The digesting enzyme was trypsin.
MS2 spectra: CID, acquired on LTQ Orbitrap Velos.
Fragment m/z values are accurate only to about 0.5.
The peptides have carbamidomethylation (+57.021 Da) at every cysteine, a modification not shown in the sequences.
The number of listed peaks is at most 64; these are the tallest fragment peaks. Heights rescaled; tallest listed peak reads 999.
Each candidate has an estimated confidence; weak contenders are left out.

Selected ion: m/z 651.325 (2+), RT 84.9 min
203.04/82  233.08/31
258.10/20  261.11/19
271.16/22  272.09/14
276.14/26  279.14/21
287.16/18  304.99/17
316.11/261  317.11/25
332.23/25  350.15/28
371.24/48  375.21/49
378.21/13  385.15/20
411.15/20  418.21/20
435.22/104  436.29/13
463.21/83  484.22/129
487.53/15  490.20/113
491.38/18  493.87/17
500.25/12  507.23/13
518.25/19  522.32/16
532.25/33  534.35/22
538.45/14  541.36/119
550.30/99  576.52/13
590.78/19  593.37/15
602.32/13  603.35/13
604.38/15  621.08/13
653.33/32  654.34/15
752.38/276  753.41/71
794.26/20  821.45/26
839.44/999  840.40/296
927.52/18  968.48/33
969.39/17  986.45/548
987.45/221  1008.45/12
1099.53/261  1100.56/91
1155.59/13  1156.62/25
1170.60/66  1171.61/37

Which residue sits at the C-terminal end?
Lysine, K.

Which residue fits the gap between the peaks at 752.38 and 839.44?
The residue matching the gap of 87.06 is serine (S), residue mass 87.03.

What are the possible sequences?
- MALFSVYDVEK (firm)

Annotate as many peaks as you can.
  276.14 y2 +EK
  375.21 y3 +V
  490.20 y4 +D
  653.33 y5 +Y
  752.38 y6 +V
  839.44 y7 +S
  986.45 y8 +F
  1099.53 y9 +L
  1170.60 y10 +A
  203.04 b2 +MA
  316.11 b3 +L
  463.21 b4 +F
  550.30 b5 +S
  258.10 y2-H2O
  821.45 y7-H2O
  411.15 y7-H2O^2
  968.48 y8-H2O
  541.36 y9-H2O^2
  532.25 b5-H2O
  794.26 b7-H2O
  435.22 a4
  491.38 y4 13C
  654.34 y5 13C
  753.41 y6 13C
  840.40 y7 13C
  987.45 y8 13C
  1100.56 y9 13C
  1171.61 y10 13C

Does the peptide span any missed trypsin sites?
No missed sites.

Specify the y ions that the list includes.
y2, y3, y4, y5, y6, y7, y8, y9 and y10.

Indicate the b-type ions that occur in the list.
b2, b3, b4 and b5.

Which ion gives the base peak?
The ion observed at m/z 839.44 is y7. It represents the last 7 residues (SVYDVEK), charge 1+.